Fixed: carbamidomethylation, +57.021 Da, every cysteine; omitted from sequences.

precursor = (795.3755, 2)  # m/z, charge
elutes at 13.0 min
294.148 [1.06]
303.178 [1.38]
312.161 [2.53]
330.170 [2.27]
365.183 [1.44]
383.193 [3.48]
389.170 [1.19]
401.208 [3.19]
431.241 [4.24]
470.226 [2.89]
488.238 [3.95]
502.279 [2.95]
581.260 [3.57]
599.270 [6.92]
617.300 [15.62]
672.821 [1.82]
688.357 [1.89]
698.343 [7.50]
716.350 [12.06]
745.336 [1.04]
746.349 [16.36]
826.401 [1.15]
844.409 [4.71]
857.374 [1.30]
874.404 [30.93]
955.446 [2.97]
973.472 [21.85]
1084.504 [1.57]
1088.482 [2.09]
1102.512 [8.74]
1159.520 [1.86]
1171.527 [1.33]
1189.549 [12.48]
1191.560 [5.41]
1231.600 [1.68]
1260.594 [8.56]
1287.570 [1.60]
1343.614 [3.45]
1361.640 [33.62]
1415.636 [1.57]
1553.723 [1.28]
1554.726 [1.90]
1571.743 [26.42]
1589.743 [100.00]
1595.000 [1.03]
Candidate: EVTASEVQEDAQQR, 99%
PTMs: none; Molecular formula: C63H104N20O28; Precursor error: +2.2 ppm; Share of listed intensity explained: 88%; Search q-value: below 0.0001; Order taken from the database: E1-V2
Labelled peaks: {"303.178": "y2 +QR", "431.241": "y3 +Q", "502.279": "y4 +A", "617.300": "y5 +D", "746.349": "y6 +E", "874.404": "y7 +Q", "973.472": "y8 +V", "1102.512": "y9 +E", "1189.549": "y10 +S", "1260.594": "y11 +A", "1361.640": "y12 +T", "330.170": "b3 +EVT", "401.208": "b4 +A", "488.238": "b5 +S", "716.350": "b7 +EV", "844.409": "b8 +Q", "1088.482": "b10 +ED", "1159.520": "b11 +A", "1287.570": "b12 +Q", "1415.636": "b13 +Q", "857.374": "y7-NH3", "1084.504": "y9-H2O", "1171.527": "y10-H2O", "1343.614": "y12-H2O", "672.821": "y12-NH3++", "312.161": "b3-H2O", "383.193": "b4-H2O", "470.226": "b5-H2O", "599.270": "b6-H2O", "698.343": "b7-H2O", "826.401": "b8-H2O", "955.446": "b9-H2O", "688.357": "a7", "1589.743": "precursor", "389.170": "int. TASE"}

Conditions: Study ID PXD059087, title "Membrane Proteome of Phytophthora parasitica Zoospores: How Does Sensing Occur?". The biological material was derived from Phytophthora nicotianae. The sample: material: zoospore flagella membrane fraction; time: zoospore stage; medium: V8 liquid medium, then 2% water agar for 7 days, zoospores released in water; extract: membrane-enriched (Mem-PER), SDS-PAGE gel band in-gel tryptic digest. Protease: trypsin. MS/MS acquired on timsTOF Pro.